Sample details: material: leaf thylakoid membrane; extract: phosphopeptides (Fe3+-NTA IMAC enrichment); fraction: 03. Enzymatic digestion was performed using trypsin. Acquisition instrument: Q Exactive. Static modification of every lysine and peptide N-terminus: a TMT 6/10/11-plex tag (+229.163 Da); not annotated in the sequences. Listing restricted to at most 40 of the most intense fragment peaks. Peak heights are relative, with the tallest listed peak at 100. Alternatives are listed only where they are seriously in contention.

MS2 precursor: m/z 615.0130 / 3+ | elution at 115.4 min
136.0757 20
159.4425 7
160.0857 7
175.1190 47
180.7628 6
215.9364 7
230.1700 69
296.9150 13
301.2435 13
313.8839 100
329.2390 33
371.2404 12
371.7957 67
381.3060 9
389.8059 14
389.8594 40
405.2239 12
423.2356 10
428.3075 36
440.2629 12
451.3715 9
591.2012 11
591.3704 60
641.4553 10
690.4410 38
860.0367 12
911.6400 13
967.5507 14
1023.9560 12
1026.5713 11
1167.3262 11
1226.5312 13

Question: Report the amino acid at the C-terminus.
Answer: Arginine (R)

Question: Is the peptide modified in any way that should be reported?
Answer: Yes (phosphorylation on S11).

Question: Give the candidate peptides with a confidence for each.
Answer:
1) VVYVAPPRPPS[Phospho]PVR (0.99)

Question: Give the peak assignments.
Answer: 136.0757 = immonium Y, 175.1190 = y1, 230.1700 = cleaved tag, 301.2435 = a1, 329.2390 = b1, 371.2404 = y3, 428.3075 = b2, 440.2629 = y4-H3PO4, 591.3704 = b3, 690.4410 = b4

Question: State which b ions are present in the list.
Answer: b1, b2, b3 and b4.

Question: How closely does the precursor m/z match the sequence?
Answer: The calculated value is m/z 615.0113, and the resulting error is +2.8 ppm.

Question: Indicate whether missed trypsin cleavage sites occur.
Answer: Missed sites: 0.

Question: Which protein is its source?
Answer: Vesicle-associated protein 1-2 (PVA12, Q9SHC8), residues 122 to 135.